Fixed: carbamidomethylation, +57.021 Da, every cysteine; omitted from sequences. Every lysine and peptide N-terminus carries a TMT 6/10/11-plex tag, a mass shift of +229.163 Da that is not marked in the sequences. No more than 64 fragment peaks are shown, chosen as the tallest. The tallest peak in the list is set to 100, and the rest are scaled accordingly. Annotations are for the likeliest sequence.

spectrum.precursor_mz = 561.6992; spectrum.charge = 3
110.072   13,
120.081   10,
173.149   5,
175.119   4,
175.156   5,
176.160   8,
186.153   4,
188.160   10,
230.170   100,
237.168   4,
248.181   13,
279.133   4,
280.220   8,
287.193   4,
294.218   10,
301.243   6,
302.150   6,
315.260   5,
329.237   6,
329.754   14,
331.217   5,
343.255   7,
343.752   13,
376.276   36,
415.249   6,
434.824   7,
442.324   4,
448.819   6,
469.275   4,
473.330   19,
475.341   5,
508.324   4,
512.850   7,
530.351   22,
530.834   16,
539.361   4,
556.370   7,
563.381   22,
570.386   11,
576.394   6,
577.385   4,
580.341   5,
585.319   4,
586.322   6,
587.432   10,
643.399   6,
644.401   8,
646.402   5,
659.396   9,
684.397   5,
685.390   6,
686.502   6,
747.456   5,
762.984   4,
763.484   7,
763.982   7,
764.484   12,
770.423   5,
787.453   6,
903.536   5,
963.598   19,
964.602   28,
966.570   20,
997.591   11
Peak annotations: 376.276 = y1 +K | 473.330 = y2 +P | 237.168 = y2(2+) | 530.351 = y3 +G | 659.396 = y4 +E | 787.453 = y5 +Q | 997.591 = y7 +PL | 587.432 = b1 +K | 294.218 = b1(2+) | 686.502 = b2 +V | 343.752 = b2(2+) | 448.819 = b4(2+) +PL | 512.850 = b5(2+) +Q | 770.423 = y5-NH3 | 230.170 = whole tag
Candidate sequences:
1) KVPLQEGPK (confidence 0.99)
Mods: only the fixed ones
Calculated monoisotopic mass: 1682.0699 Da
Mass error: +3.5 ppm
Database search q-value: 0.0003
Protein match: Tyrosine-protein phosphatase non-receptor type 12 (PTPN12, Q05209)
Residues: 440-448
Species: Homo sapiens

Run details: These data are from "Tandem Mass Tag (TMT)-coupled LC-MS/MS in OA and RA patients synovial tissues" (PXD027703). The sample was taken from Homo sapiens. The sample: run type: fraction series; material: synovial tissue; mixed groups: rheumatoid arthritis pools and osteoarthritis pools; extract: high pH reversed-phase peptide fraction. Protease for the digest: trypsin. Instrument used: Q Exactive. Fragmentation used: HCD.